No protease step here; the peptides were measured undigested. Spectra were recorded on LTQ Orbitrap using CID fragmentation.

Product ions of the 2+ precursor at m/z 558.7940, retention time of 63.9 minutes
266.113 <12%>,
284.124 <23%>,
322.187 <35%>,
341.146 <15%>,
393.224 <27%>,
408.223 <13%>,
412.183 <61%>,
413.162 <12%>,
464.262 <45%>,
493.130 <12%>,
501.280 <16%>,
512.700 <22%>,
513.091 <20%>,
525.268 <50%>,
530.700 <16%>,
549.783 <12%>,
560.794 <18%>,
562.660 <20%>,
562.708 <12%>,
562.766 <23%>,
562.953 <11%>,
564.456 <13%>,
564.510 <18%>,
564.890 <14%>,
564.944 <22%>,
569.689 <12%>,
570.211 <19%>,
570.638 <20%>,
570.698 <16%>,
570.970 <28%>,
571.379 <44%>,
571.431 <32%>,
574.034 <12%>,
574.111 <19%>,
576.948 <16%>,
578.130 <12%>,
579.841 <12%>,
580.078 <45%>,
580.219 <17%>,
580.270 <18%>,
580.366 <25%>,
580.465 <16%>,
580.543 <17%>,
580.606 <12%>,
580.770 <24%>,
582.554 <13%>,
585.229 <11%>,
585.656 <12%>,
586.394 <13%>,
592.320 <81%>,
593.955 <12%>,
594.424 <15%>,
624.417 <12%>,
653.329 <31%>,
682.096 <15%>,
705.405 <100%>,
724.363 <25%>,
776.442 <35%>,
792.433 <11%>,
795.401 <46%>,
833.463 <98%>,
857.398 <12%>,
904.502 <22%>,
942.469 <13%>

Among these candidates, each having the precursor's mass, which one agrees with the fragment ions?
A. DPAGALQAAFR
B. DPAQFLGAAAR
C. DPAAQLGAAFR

Option: A; peptide: DPAGALQAAFR. Matched b and y ions: 17 for A, 7 for B and 11 for C.

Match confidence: almost certain
What each peak is: y2 = 322.187 | y3 = 393.224 | y4 = 464.262 | y5 = 592.320 | y6 = 705.405 | y7 = 776.442 | y8 = 833.463 | y9 = 904.502 | y10^2 = 501.280 | b3 = 284.124 | b4 = 341.146 | b5 = 412.183 | b6 = 525.268 | b7 = 653.329 | b8 = 724.363 | b9 = 795.401 | b10 = 942.469 | b3-H2O = 266.113